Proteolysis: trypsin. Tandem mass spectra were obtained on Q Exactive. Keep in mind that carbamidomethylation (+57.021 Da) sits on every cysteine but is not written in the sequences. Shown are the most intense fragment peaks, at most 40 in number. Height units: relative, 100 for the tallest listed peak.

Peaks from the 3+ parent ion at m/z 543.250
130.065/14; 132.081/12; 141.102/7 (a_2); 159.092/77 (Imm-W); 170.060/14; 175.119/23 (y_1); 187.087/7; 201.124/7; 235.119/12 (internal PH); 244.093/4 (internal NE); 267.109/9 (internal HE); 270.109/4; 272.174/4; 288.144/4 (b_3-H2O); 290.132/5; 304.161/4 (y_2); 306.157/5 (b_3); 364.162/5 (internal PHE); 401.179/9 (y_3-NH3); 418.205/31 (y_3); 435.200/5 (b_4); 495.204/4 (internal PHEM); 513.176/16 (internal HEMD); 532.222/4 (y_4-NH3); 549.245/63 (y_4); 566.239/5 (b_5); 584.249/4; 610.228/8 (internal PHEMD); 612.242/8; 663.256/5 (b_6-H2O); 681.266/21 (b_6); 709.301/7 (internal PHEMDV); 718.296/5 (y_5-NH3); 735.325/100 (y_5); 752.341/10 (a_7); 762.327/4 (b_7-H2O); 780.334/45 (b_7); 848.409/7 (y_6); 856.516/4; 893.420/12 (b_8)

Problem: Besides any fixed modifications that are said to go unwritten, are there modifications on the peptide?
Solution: No.

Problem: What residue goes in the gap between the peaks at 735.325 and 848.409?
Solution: Here the gap is 113.084, a match for leucine or isoleucine (L/I) with its residue mass of 113.084.

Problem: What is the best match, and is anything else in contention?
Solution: APHEMDVIWMNER (prob. 99%)

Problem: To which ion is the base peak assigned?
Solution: Assignment for m/z 735.325: y_5, i.e. the last 5 residues (WMNER), charge 1+.